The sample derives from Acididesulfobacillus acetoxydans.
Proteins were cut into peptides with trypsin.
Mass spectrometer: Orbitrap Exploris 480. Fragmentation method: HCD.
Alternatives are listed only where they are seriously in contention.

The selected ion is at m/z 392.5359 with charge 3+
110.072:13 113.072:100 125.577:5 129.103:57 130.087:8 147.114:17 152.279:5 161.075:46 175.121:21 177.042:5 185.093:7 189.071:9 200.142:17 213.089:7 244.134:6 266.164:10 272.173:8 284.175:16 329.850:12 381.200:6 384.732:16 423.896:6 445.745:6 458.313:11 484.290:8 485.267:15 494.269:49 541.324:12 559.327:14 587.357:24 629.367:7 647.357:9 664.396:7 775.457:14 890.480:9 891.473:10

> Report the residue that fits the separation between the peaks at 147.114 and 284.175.
Peak-to-peak difference 137.061; matches histidine (H), residue mass 137.059.

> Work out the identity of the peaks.
y1 147.114; y2 284.175; y4 484.290; y5 647.357; y6 775.457; y7 890.480; y7^2 445.745; y8^2 494.269; y8^3 329.850; b2 189.071; y1-18 129.103; y1-17 130.087; y2-18 266.164; y8-18^2 485.267; a2 161.075; immonium H 110.072

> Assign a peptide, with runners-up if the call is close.
GMPDKYTVHK [0.99]